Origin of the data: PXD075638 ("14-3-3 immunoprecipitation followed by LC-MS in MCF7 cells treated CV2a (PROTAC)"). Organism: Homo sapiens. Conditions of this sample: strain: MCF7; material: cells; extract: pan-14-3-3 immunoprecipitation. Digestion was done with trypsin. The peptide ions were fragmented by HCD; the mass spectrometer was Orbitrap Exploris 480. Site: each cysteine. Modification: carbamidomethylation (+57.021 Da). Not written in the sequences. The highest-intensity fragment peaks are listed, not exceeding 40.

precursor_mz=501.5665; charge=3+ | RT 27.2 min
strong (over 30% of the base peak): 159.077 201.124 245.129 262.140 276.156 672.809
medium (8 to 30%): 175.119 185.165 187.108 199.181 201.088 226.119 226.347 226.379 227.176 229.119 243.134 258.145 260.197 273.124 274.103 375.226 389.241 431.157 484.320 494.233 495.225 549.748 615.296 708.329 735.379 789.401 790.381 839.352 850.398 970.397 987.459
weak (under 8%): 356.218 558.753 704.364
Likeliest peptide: SADLEHDQTMLDK - high, 99%
Mods: none
Formula: C61H99N17O25S
Monoisotopic mass: 1501.6719 Da
Backbone bonds with an ion: 8 of 12
Protein match: CLIP-associating protein 1 (CLASP1, Q7Z460)
Species: Homo sapiens
Observed mass: 1501.678 Da
Peak identities:
| m/z | ion |
|---|---|
| 159.077 | b2 |
| 672.809 | y11(2+) |
| 262.140 | y2 |
| 494.233 | y8(2+) |
| 850.398 | y7 |
| 987.459 | y8 |
| 375.226 | y3 |
| 615.296 | y10(2+) |
| 708.329 | y12(2+) |
| 274.103 | b3 |
| 549.748 | y9-H2O(2+) |
| 558.753 | y9(2+) |